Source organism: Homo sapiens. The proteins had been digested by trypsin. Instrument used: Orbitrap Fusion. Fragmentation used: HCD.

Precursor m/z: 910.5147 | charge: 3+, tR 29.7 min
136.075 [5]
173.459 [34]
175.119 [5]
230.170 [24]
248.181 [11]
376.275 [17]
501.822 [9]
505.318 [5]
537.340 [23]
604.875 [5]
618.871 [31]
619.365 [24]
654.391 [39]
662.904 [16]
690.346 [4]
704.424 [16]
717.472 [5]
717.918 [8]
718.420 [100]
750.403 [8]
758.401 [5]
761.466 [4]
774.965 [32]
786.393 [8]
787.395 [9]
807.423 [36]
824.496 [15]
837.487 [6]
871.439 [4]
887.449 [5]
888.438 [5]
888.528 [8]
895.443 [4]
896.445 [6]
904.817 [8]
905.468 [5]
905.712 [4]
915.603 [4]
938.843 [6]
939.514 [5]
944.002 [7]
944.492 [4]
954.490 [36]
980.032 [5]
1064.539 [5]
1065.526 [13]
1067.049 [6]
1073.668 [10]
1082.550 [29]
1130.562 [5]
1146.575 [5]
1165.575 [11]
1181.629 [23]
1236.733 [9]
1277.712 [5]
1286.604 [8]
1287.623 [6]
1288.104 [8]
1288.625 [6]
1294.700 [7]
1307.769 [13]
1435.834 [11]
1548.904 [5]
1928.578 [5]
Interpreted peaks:
y1 +K(+229.16) 376.275
y2 +E 505.318
y3 +N 619.365
y4 +M 750.403
y5 +G 807.423
y6 +F 954.490
y7 +Q 1082.550
y8 +V 1181.629
y9 +I 1294.700
b4 915.603
b5 2+ +S 501.822
b6 +A 1073.668
b6 2+ 537.340
b7 +Y 1236.733
b7 2+ 618.871
b8 +A 1307.769
b8 2+ 654.391
b9 +Q 1435.834
b9 2+ 718.420
b10 +I 1548.904
b10 2+ 774.965
b11 2+ +V 824.496
b12 2+ +Q 888.528
y7-H2O 1064.539
y7-NH3 1065.526
imm Y 136.075
intact tag 230.170
Proposed peptide: (+229.16)-K(+229.16)VTQSAYAQIVQFGMNEK(+229.16)
Match confidence: firm
Alternatives: none close
Elemental formula: C114[13C]12H204N27[15N]3O34S; Monoisotopic mass: 2728.5191 Da; Mass error: +1.2 ppm; Share of listed intensity explained: 67%; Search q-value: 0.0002; Protein: Mitochondrial inner membrane m-AAA protease component AFG3L2 (AFG3L2, Q9Y4W6); Residues: 652-669; Taxon: Homo sapiens; Order not shown by the fragments: K1-Q4